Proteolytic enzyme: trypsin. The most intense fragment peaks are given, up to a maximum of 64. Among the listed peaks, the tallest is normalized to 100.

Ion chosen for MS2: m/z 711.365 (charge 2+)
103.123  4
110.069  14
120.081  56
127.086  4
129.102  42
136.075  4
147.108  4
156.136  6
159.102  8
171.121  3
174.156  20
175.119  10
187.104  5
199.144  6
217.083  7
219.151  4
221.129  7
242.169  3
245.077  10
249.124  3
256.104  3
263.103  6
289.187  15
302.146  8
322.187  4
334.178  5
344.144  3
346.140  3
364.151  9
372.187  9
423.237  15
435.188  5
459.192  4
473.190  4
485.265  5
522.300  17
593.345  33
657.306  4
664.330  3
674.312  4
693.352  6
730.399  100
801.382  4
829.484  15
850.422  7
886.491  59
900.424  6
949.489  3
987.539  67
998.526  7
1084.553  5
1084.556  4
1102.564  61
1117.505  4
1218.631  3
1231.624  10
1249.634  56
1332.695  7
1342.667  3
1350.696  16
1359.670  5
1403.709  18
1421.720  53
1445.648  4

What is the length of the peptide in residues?
The peptide has 13 residues.

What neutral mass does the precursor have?
Take the m/z, subtract 1.00728, multiply what remains by 2, and you get 1420.715 Da.

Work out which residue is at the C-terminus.
Arginine, written R.

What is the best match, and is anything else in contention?
ATFDTGVHAVTFR
Confidence: near certain

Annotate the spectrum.
y1 at 175.119; y2 at 322.187; y3 at 423.237; y4 at 522.300; y5 at 593.345; y6 at 730.399; y8 at 886.491; y9 at 987.539; y10 at 1102.564; y11 at 1249.634; y12 at 1350.696; b4 at 435.188; b9 at 900.424; y9-H2O++ at 485.265; y10-H2O at 1084.553; y11-H2O at 1231.624; b3-H2O at 302.146; b7-H2O at 674.312; prec at 1421.720; internal DT at 217.083; internal TF-CO at 221.129; internal TF at 249.124; internal FD at 263.103; internal TFD-H2O at 346.140; internal TFD at 364.151; H immonium at 110.069; F immonium at 120.081

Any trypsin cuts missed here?
Missed sites: 0.

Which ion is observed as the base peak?
m/z 730.399 is identified as y6, representing the last 6 residues (HAVTFR), charge 1+.

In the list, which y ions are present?
y1, y2, y3, y4, y5, y6, y8, y9, y10, y11 and y12.

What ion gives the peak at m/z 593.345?
m/z 593.345 is assigned as y5, that is, the last 5 residues (AVTFR), charge 1+.